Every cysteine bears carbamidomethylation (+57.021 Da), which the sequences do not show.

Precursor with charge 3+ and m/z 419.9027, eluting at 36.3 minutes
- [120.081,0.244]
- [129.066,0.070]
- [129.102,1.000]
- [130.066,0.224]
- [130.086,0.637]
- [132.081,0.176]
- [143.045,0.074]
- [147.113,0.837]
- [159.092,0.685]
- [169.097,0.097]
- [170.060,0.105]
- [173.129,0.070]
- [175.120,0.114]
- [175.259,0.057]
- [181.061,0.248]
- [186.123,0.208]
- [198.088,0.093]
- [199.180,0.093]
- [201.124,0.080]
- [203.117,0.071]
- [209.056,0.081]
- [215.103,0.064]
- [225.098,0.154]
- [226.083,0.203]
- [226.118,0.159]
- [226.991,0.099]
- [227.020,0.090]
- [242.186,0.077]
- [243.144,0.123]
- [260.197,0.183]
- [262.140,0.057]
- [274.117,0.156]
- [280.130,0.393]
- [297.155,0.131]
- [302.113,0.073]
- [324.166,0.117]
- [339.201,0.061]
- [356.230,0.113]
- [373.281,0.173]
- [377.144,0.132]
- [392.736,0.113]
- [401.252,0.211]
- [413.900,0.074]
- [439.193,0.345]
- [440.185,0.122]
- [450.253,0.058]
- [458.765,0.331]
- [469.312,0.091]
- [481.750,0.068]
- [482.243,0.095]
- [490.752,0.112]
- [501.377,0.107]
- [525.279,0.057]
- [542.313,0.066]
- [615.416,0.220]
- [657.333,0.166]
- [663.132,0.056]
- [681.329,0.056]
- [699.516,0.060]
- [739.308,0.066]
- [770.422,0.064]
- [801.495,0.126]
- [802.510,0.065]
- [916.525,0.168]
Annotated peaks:
129.102 → y1-H2O
130.086 → y1-NH3
147.113 → y1
159.092 → imm(W)
215.103 → int(VD)
225.098 → b2-H2O
226.083 → b2-NH3
242.186 → y2-H2O
243.144 → int(NK)
260.197 → y2
274.117 → int(DW-CO)
302.113 → int(DW)
324.166 → b3-H2O
339.201 → y8^3+
356.230 → int(NKL)
373.281 → y3
392.736 → y6-NH3^2+
401.252 → y6^2+
413.900 → parent-H2O^3+
439.193 → b4-H2O
450.253 → y7-NH3^2+
458.765 → y7^2+
469.312 → int(NKLI)
490.752 → b8-H2O^2+
501.377 → y4
615.416 → y5
739.308 → b6-H2O
801.495 → y6
916.525 → y7
Peptide: QNVDWNKLIK
Confidence in the match: 0.99
Runners-up: none close
Modifications: none; Calculated monoisotopic mass: 1256.6877 Da; Error: -1.2 ppm; Cleavages seen: 8 of 9; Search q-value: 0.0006; From protein: Histone acetyltransferase KAT6A (KAT6A, Q92794); Organism: Homo sapiens; Precursor neutral mass: 1256.686 Da; Order taken from the database: Q1-N2

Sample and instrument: Organism(s): Homo sapiens. Proteolysis was carried out with trypsin. MS/MS on Orbitrap Exploris 480, fragmentation by HCD.